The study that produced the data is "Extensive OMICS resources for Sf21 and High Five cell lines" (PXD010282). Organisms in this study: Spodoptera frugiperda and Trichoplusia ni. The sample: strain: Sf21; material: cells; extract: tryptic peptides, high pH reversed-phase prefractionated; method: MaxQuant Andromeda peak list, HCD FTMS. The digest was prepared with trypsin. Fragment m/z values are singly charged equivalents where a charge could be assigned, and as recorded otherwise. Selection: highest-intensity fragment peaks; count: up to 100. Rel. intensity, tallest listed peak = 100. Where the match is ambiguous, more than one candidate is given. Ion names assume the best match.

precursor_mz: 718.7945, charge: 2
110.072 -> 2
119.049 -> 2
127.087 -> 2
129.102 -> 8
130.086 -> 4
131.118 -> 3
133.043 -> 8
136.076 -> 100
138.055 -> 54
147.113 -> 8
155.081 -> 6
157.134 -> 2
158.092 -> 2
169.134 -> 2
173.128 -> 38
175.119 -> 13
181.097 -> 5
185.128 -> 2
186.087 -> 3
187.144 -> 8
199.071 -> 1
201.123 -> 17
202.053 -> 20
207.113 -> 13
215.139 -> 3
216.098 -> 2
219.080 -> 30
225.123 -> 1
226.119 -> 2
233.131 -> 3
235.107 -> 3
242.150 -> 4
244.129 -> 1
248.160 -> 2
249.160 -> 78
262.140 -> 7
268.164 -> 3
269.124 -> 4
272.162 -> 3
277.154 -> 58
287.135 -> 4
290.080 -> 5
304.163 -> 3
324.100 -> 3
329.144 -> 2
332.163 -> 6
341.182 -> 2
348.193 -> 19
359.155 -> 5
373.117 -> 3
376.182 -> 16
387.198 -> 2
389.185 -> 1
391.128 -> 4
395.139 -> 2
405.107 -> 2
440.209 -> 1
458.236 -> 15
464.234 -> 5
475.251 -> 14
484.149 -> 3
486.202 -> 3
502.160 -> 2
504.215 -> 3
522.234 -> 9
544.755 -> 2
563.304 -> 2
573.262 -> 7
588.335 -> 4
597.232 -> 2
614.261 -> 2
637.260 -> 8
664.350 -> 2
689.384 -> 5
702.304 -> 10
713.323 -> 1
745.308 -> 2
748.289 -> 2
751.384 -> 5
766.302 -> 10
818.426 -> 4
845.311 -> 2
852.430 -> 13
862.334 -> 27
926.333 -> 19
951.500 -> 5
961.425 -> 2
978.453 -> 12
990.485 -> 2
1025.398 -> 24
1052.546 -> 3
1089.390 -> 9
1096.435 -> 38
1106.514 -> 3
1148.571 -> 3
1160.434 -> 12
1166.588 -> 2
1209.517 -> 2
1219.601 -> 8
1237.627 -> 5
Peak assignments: 175.119 [y1]; 304.163 [y2]; 522.234 [y4]; 637.260 [y5]; 766.302 [y6]; 926.333 [y7]; 1089.390 [y8]; 1160.434 [y9]; 277.154 [b2]; 348.193 [b3]; 158.092 [y1-NH3]; 287.135 [y2-NH3]; 387.198 [y3-CH4SO]; 458.236 [y4-CH4SO]; 573.262 [y5-CH4SO]; 702.304 [y6-CH4SO]; 748.289 [y6-H2O]; 862.334 [y7-CH4SO]; 1025.398 [y8-CH4SO]; 1096.435 [y9-CH4SO]; 1209.517 [y10-CH4SO]; 249.160 [a2]; 395.139 [internal-AYC(cam)]; 405.107 [internal-C(cam)ED]; 133.043 [imm. C(cam)]; 136.076 [imm. Y]
Matches:
- YLAYC(cam)EDAM(ox)ER, 0.99
Molecular formula: C60H89N15O22S2
Mass error: -0.2 ppm
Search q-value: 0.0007
Peptide ends: one end was not made by the enzyme
Order not fixed by the main ion series: Y1-L2, A8-M9